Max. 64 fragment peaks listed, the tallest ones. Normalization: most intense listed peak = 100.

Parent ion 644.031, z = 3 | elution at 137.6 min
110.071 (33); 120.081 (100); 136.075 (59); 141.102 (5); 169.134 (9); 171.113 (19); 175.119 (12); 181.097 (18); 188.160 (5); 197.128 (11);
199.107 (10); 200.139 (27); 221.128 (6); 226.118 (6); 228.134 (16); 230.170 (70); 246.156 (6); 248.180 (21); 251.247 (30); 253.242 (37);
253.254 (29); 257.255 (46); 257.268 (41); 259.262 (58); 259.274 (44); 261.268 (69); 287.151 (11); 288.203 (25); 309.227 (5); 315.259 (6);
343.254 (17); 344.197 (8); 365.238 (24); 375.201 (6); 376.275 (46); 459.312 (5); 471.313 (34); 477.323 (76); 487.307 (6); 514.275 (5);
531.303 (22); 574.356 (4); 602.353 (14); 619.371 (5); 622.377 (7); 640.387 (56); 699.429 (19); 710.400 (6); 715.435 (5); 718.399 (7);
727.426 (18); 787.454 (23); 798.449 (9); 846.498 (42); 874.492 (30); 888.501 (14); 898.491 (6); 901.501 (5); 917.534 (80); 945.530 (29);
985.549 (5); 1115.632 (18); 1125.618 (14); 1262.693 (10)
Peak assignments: 376.28 = y1 +K(tmt) | 477.32 = y2 +T | 640.39 = y3 +Y | 787.45 = y4 +F | 888.50 = y5 +T | 985.55 = y6 +P | 228.13 = b2 +NL | 375.20 = b3 +F | 531.30 = b4 +R | 727.43 = b6 +PV | 874.49 = b7 +F | 945.53 = b8 +A | 459.31 = y2-18 | 622.38 = y3-18 | 514.28 = b4-17 | 710.40 = b6-17 | 1125.62 = b10-18 | 200.14 = a2 | 699.43 = a6 | 846.50 = a7 | 917.53 = a8 | 344.20 = internal PVF | 120.08 = imm(F) | 136.08 = imm(Y) | 230.17 = cleaved tag
ID: NLFRPVFAPTFYTK(tmt)
Confidence: confident
Chemical formula: C92[13C]4H141N20[15N]O21
Intensity explained: 52%
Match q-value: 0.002
Species: Mytilus galloprovincialis
Observed mass: 1929.071 Da
Residues whose order the peaks leave open: N1-L2, P5-V6

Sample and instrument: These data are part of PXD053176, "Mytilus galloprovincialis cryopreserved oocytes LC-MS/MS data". Sample source (organism): Mytilus galloprovincialis. The protease used was trypsin. The mass spectrometer was LTQ Orbitrap Elite.